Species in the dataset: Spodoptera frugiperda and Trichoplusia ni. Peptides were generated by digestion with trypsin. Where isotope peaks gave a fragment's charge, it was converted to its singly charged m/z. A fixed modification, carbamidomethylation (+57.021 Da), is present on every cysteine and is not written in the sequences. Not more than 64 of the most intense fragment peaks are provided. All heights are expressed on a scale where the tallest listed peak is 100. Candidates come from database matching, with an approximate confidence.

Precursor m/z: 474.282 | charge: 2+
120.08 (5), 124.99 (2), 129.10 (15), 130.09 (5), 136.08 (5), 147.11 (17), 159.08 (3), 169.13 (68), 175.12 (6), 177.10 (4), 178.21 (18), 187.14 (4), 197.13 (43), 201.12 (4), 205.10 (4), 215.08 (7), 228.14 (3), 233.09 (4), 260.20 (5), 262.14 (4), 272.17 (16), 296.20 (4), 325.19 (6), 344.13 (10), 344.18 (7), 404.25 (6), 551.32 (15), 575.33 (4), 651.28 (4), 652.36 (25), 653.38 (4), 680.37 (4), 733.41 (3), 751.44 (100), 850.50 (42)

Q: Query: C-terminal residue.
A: Lysine (K)

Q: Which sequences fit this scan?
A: PVVTFGSLK
Estimated confidence: 99%

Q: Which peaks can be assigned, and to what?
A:
imm. F 120.08
y1-H2O 129.10
y1-NH3 130.09
y1 147.11
a2 169.13
b2 197.13
internal VT 201.12
y2 260.20
b3 296.20
y4 404.25
y5 551.32
y6 652.36
y7 751.44
y8 850.50

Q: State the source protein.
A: Endoplasmic reticulum resident protein 44 isoform X2 (LOC113504396, A0A7E5WP10, Trichoplusia ni), residues 243 to 251.